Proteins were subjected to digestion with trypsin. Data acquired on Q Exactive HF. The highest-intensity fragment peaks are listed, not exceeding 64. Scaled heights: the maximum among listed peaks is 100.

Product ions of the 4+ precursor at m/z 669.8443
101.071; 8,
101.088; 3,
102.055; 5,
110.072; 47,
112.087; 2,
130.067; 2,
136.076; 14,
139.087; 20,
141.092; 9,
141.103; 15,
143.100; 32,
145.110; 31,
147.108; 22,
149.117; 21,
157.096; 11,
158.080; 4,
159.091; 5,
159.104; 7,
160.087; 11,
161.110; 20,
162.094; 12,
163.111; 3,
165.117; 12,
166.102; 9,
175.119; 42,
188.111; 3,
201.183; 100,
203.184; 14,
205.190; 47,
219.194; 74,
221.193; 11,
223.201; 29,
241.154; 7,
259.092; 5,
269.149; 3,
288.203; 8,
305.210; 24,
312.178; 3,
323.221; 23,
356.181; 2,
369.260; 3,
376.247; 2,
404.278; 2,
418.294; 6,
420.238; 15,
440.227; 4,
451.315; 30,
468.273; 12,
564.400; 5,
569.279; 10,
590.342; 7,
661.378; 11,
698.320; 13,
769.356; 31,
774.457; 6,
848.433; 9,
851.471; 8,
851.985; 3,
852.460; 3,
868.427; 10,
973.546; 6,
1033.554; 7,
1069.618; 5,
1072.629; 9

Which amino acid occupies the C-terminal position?
R, arginine.

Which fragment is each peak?
175.119 = y1 +R; 312.178 = y2 +H; 569.279 = y4 +EQ; 698.320 = y5 +E; 769.356 = y6 +A; 868.427 = y7 +V; 420.238 = b1 +[iTRAQ8plex]-D; 590.342 = b3 +LG; 661.378 = b4 +A; 774.457 = b5 +I; 1072.629 = b8 +AQV; 848.433 = b14^2+; 101.071 = imm(Q); 102.055 = imm(E); 110.072 = imm(H); 112.087 = imm(R-17); 305.210 = intact tag

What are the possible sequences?
[iTRAQ8plex]-DLGAIAQVHAENGDIVAEEQHR (prob. 0.99)

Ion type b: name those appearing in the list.
b1, b3, b4, b5, b8 and b14.